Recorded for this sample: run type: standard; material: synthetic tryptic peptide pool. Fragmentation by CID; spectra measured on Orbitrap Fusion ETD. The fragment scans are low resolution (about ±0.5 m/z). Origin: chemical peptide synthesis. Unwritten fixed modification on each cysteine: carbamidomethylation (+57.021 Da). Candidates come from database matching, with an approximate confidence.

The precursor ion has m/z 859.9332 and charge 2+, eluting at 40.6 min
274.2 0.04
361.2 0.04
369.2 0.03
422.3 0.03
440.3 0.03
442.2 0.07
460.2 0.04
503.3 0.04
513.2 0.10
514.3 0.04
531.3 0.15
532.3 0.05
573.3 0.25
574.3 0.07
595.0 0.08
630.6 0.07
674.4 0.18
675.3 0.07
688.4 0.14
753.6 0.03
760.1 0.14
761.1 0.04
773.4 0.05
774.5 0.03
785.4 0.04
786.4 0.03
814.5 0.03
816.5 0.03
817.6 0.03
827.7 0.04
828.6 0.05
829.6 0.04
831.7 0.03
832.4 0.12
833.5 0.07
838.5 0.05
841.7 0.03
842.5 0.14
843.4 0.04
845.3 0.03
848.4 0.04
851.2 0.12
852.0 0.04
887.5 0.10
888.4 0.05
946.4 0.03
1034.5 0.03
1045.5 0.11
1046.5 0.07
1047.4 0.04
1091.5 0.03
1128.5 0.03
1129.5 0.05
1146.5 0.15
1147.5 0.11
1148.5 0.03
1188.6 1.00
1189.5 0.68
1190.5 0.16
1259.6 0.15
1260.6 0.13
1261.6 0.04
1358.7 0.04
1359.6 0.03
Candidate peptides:
#1 LCVASPGFNVTPSDVR, 75%
#2 LCVSAPGFNVTPSDVR, 25%
Annotated peaks under the best match:
ion	m/z
y5+	573.3
y6+	674.4
y7+	773.4
y8+	887.5
y9+	1034.5
y10+	1091.5
y11+	1188.6
y11++	595.0
b5+	531.3
b8+	832.4
b9+	946.4
b10+	1045.5
b11+	1146.5
b5-H2O+	513.2
b8-H2O+	814.5
b11-H2O+	1128.5
b11-NH3+	1129.5
a5+	503.3
precursor-H2O++	851.2
b5+ isotope	532.3
y5+ isotope	574.3
y6+ isotope	675.3
y7+ isotope	774.5
b8+ isotope	833.5
y8+ isotope	888.4
b10+ isotope	1046.5
b11+ isotope	1147.5
y11+ isotope	1189.5